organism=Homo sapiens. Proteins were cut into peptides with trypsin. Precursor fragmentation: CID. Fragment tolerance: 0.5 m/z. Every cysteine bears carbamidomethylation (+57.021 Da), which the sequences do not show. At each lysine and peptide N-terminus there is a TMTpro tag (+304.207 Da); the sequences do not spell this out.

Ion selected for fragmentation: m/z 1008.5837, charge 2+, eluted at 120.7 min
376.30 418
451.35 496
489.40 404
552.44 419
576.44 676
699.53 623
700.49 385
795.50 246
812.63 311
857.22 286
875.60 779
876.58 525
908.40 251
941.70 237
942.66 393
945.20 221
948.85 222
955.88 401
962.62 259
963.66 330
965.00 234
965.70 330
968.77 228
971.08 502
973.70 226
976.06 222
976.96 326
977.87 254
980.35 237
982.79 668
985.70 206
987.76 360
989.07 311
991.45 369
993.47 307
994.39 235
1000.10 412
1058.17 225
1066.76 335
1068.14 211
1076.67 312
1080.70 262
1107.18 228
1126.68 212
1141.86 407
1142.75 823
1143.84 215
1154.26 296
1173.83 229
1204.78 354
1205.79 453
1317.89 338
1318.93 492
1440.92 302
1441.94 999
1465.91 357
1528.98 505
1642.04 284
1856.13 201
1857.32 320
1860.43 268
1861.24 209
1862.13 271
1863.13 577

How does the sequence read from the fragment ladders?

Precursor m/z 1008.5837, charge 2+, neutral mass 2015.153 Da.

y series, reading in from the C-terminus, initial value water plus a proton (19.018):
y1 451.35: +432.33 = K(+304.21)
y2 552.44: +101.09 = T
y3 699.53: +147.09 = F
y4 812.63: +113.10 = L/I
y5 941.70: +129.07 = E
y7 1141.86: +200.16 = a gap that may be A + E, or L/I + S, or T + V (this step gives no order)
y? 1440.92: +299.06 = a gap that may be L/I + W (this step gives no order)
Delta (MH+ - last y): 575.24 = a gap that may be D + R, after taking off the terminal +304.21 (this step gives no order)

In the b series, reading runs from the N-terminus and begins at a proton (1.007):
b1 376.30: +375.29 = A with the terminal +304.21
b2 489.40: +113.10 = L/I
b3 576.44: +87.04 = S
b? 875.60: +299.16 = a gap that may be L/I + W (this step gives no order)
b? 962.62: +87.02 = S
b? 1204.78: +242.16 = a gap that may be E + L/I, or N + Q (this step gives no order)
b? 1317.89: +113.11 = L/I
What is left from the last b ion to MH+ less water: 680.26 = a gap that this step does not resolve

Across the two ladders, b 962.62 to the complement of y 941.70: 112.85 = L/I

The steps fix ALS{299.16}SLELFTK, where a mass stands for residues that they leave open. L is written for L/I.

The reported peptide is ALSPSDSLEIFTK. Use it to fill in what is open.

PSD accounts for the 299.16 gap (calc. 299.112).
Total: 2015.144 Da calculated, 2015.153 Da from the precursor.

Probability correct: 0.99
Peak annotations:
* 875.60 = b6+
* 576.44 = b3+
* 699.53 = y3+
* 876.58 = b6+ 13C
* 451.35 = y1+
* 552.44 = y2+
* 376.30 = b1+
* 1141.86 = y7+
* 489.40 = b2+
* 1204.78 = b9+
* 1317.89 = b10+
* 812.63 = y4+
* 1440.92 = y10+
* 962.62 = b7+
* 795.50 = y4-NH3+
* 941.70 = y5+